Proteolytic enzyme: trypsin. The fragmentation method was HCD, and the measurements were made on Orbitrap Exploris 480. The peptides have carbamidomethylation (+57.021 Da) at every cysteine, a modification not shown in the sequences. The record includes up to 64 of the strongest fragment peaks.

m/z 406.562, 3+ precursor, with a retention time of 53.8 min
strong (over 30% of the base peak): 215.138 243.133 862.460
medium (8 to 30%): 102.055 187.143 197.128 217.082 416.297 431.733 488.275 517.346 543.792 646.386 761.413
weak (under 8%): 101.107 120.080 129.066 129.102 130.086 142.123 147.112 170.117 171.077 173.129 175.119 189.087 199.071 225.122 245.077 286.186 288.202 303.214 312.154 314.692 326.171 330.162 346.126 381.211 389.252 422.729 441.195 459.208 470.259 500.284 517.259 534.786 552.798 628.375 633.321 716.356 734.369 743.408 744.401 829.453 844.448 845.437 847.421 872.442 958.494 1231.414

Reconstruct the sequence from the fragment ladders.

At charge 3+, a precursor m/z of 406.562 gives a neutral mass of 1216.664 Da.

y ladder (C-terminus first), start = water + proton (19.018):
y1 147.112: +128.094 = K
y2 303.214: +156.102 = R
y3 416.297: +113.083 = L/I
y4 517.346: +101.049 = T
y5 646.386: +129.040 = E
y6 761.413: +115.027 = D
y7 862.460: +101.047 = T
Between the last y ion and the whole peptide (MH+): 355.21 = a gap of unknown composition

Putting the steps together: (355.21 Da)TDETLRK. This is not a full sequence. Each L may be isoleucine.

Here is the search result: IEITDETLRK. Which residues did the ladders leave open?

- IEI: calculated 355.211, observed 355.21
Its calculated mass is 1216.666 Da, and the precursor gives 1216.664.

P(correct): 99%
Fragment matches:
| m/z | ion |
|---|---|
| 215.138 | a2 |
| 862.460 | y7 |
| 243.133 | b2 |
| 761.413 | y6 |
| 646.386 | y5 |
| 517.346 | y4 |
| 102.055 | immonium E |
| 488.275 | y8^2 |
| 431.733 | y7^2 |
| 416.297 | y3 |
| 217.082 | int. TD |
| 543.792 | y9-H2O^2 |
| 147.112 | y1 |
| 552.798 | y9^2 |
| 225.122 | b2-H2O |
| 303.214 | y2 |
| 844.448 | y7-H2O |
| 628.375 | y5-H2O |
| 381.211 | y6^2 |
| 129.102 | y1-H2O |
| 743.408 | y6-H2O |
| 130.086 | y1-NH3 |
| 312.154 | int. ITD-H2O |
| 314.692 | y5-H2O^2 |
| 845.437 | y7-NH3 |
| 422.729 | y7-H2O^2 |
| 346.126 | int. TDE |
| 189.087 | int. TD-CO |
| 330.162 | int. ITD |
| 199.071 | int. TD-H2O |
| 245.077 | int. DE |
| 286.186 | y2-NH3 |
| 459.208 | int. EITD |
| 500.284 | int. ETLR |
| 101.107 | immonium K |